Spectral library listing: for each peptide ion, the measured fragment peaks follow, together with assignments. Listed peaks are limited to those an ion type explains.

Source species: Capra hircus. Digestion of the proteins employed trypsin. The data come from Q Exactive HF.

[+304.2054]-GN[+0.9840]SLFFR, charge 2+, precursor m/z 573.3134
669.372	100 "y_5"
175.119	76 "y_1"
564.288	42 "b_3"
477.256	41 "b_2"
305.162	35 "y_2-NH3"
677.372	29 "b_4"
158.092	26 "y_1-NH3"
649.380	17 "a_4"
452.227	16 "y_3-NH3"
362.230	16 "b_1"
267.149	16 "int FF-CO"
112.087	15 "immonium R-NH3"
824.432	14 "b_5"
469.256	11 "y_3"
784.396	11 "y_6"
659.364	11 "b_4-H2O"
546.282	10 "b_3-H2O"
201.124	9 "int SL"
322.187	9 "y_2"
348.191	9 "int SLF"
582.337	7 "y_4"
796.446	7 "a_5"
173.129	6 "int SL-CO"
536.292	6 "a_3"
767.378	6 "y_6-NH3"
295.145	5 "int FF"
651.363	5 "y_5-H2O"
Posterior probability: 0.99

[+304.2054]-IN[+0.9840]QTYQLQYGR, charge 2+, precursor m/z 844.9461
1156.572	100 "y_9"
1271.605	77 "y_10"
533.320	52 "b_2"
418.292	44 "b_1"
175.119	22 "y_1"
136.076	22 "immonium Y"
1028.519	19 "y_8"
1139.542	16 "y_9-NH3"
927.473	15 "y_7"
390.300	14 "a_1"
101.071	14 "immonium Q"
292.129	13 "int YQ"
158.093	13 "y_1-NH3"
523.261	12 "y_4"
764.403	12 "y_6"
395.204	12 "y_3"
1138.571	12 "y_9-H2O"
232.140	11 "y_2"
393.175	10 "int QTY"
1254.586	10 "y_10-NH3"
378.177	10 "y_3-NH3"
1053.545	8 "b_6"
244.094	7 "int N[+0.9840]Q"
112.087	7 "immonium R-NH3"
762.418	6 "b_4"
506.244	6 "y_4-NH3"
242.150	6 "int QL"
661.378	6 "b_3"
215.114	6 "y_2-NH3"
925.487	6 "b_5"
370.208	5 "int QLQ"
327.131	5 "int N[+0.9840]QT-H2O"
345.141	5 "int N[+0.9840]QT"
Posterior probability: 0.99

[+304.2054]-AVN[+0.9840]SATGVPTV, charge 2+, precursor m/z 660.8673
376.245	100 "b_1"
199.108	92 "int PT"
316.187	85 "y_3"
171.113	72 "int PT-CO"
219.134	66 "y_2"
590.341	62 "b_3"
475.314	60 "b_2"
906.479	53 "b_7"
677.372	25 "b_4"
447.318	15 "a_2"
888.465	15 "b_7-H2O"
298.176	14 "y_3-H2O"
181.097	13 "int PT-H2O"
748.407	11 "b_5"
849.457	10 "b_6"
305.209	8 "tag ion"
201.124	8 "y_2-H2O"
348.248	6 "a_1"
831.442	6 "b_6-H2O"
878.487	6 "a_7"
720.414	5 "a_5"
730.401	4 "b_5-H2O"
649.374	3 "a_4"
821.466	3 "a_6"
Posterior probability: 0.99

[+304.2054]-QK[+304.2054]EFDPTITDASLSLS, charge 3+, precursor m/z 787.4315
628.855	100 "b_5²⁺"
718.899	32 "b_7-H2O²⁺"
727.904	26 "b_7²⁺"
892.487	16 "b_10²⁺"
1256.701	14 "b_5"
201.123	13 "y_2-H2O"
497.805	8 "b_3²⁺"
571.341	7 "b_4²⁺"
219.134	7 "y_2"
217.081	6 "int TD"
305.210	5 "tag ion"
784.448	4 "b_8²⁺"
883.488	4 "b_10-H2O²⁺"
677.380	4 "b_6²⁺"
775.439	4 "b_8-H2O²⁺"
159.076	4 "int AS"
288.156	4 "y_3-H2O"
619.850	3 "b_5-H2O²⁺"
928.007	3 "b_11²⁺"
962.508	3 "b_12-H2O²⁺"
199.108	3 "int PT"
181.097	3 "int PT-H2O"
171.112	3 "int PT-CO"
825.963	2 "b_9-H2O²⁺"
834.968	2 "b_9²⁺"
288.119	2 "int TDA"
Posterior probability: 0.99

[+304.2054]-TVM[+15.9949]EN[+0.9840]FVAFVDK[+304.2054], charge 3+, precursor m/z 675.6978
566.343	100 "y_2"
451.316	65 "y_1"
505.327	55 "b_2"
1043.500	51 "b_6"
665.412	44 "y_3"
305.210	38 "tag ion"
896.435	38 "b_5"
781.407	34 "b_4"
406.258	34 "b_1"
652.363	33 "b_3"
812.480	27 "y_4"
219.150	25 "int FV-CO"
883.516	25 "y_5"
832.433	22 "b_5-CH4SO"
647.402	20 "y_3-H2O"
979.500	19 "b_6-CH4SO"
191.119	18 "int AF-CO"
487.317	15 "b_2-H2O"
588.362	14 "b_3-CH4SO"
717.409	14 "b_4-CH4SO"
219.113	12 "int AF"
277.086	10 "int M[+15.9949]E"
1213.611	9 "b_8"
477.332	9 "a_2"
171.113	7 "int VA"
1142.566	7 "b_7"
247.145	7 "int FV"
753.411	7 "a_4"
102.055	7 "immonium E"
1015.506	6 "a_6"
1078.573	6 "b_7-CH4SO"
392.113	6 "int M[+15.9949]EN[+0.9840]"
1025.496	6 "b_6-H2O"
982.585	6 "y_6"
1149.600	5 "b_8-CH4SO"
Posterior probability: 0.99

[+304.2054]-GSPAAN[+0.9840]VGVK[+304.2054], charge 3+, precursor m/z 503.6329
803.416	100 "b_6"
449.263	90 "b_2"
451.315	79 "y_1"
607.405	49 "y_3"
617.353	48 "b_4"
431.253	45 "b_2-H2O"
362.231	28 "b_1"
129.102	23 "int VG-CO"
355.161	21 "int PAAN[+0.9840]"
688.389	19 "b_5"
421.268	19 "a_2"
550.384	17 "y_2"
187.107	16 "int N[+0.9840]V-CO"
305.209	14 "tag ion"
589.355	12 "a_4"
959.505	11 "b_8"
169.097	9 "int PA"
157.097	7 "int VG"
240.134	7 "int PAA"
660.393	5 "a_5"
706.466	5 "y_4"
215.102	4 "int N[+0.9840]V"
275.696	3 "y_2²⁺"
785.409	3 "b_6-H2O"
Posterior probability: 0.99